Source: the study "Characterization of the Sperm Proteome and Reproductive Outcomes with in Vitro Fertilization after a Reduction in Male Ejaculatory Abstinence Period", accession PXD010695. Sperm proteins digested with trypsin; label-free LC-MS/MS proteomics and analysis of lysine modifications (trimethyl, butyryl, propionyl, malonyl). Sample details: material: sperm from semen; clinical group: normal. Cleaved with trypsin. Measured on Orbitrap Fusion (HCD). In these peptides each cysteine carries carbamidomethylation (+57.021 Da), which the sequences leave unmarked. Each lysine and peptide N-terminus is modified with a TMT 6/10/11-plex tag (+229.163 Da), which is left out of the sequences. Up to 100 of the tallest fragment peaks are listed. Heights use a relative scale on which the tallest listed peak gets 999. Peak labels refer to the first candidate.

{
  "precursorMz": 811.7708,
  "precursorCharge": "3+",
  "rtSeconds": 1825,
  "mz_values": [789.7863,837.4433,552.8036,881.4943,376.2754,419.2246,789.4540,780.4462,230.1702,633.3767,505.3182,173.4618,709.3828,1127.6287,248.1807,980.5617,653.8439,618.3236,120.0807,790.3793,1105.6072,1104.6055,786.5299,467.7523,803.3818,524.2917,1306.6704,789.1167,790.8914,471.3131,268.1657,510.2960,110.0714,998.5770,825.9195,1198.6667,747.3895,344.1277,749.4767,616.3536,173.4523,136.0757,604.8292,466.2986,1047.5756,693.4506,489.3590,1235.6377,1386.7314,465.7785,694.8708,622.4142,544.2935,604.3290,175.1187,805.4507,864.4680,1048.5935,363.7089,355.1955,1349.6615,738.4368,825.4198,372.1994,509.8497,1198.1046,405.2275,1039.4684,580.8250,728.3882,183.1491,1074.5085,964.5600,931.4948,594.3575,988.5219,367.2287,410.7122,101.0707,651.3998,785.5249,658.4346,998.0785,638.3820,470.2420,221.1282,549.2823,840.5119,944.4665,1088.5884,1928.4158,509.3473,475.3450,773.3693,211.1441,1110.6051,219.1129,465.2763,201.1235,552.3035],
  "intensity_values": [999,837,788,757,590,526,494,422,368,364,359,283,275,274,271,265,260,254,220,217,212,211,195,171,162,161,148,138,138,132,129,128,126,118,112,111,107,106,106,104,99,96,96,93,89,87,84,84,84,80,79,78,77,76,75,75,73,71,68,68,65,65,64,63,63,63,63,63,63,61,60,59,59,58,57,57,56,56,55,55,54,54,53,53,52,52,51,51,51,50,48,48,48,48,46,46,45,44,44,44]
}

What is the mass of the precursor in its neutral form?
Take the m/z, subtract 1.00728, multiply what remains by 3, and you get 2432.291 Da.

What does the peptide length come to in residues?
The peptide is 17 residues long.

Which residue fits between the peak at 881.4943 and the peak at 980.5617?
Delta = 99.0674; match: valine (V) (residue mass 99.0684).

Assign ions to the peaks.
376.2754 -> y1, 505.3182 -> y2, 633.3767 -> y3, 780.4462 -> y4, 881.4943 -> y5, 980.5617 -> y6, 1127.6287 -> y7, 1198.6667 -> y8, 1386.7314 -> y10, 367.2287 -> b1, 466.2986 -> b2, 594.3575 -> b3, 709.3828 -> b4, 355.1955 -> b4(2+), 837.4433 -> b5, 419.2246 -> b5(2+), 467.7523 -> b6(2+), 1047.5756 -> b7, 524.2917 -> b7(2+), 1104.6055 -> b8, 552.8036 -> b8(2+), 1235.6377 -> b9, 618.3236 -> b9(2+), 1306.6704 -> b10, 653.8439 -> b10(2+), 616.3536 -> y3-17, 864.4680 -> y5-17, 1110.6051 -> y7-17, 410.7122 -> b5-17(2+), 544.2935 -> b8-17(2+), 183.1491 -> internal-PL-28, 201.1235 -> internal-VT, 211.1441 -> internal-PL, 219.1129 -> internal-AF, 268.1657 -> internal-PLG, 470.2420 -> internal-PLGMA, 101.0707 -> immonium Q, 110.0714 -> immonium H, 120.0807 -> immonium F, 230.1702 -> whole tag, 1105.6072 -> b8 13C

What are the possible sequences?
{"HVQDQPLGMAFVTFQEK": "99%"}

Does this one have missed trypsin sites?
The peptide contains none.

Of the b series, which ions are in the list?
b1, b2, b3, b4, b5, b6, b7, b8, b9 and b10.

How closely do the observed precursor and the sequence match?
A theoretical m/z of 811.7715 puts the error at -0.9 ppm.

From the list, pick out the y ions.
y1, y2, y3, y4, y5, y6, y7, y8 and y10.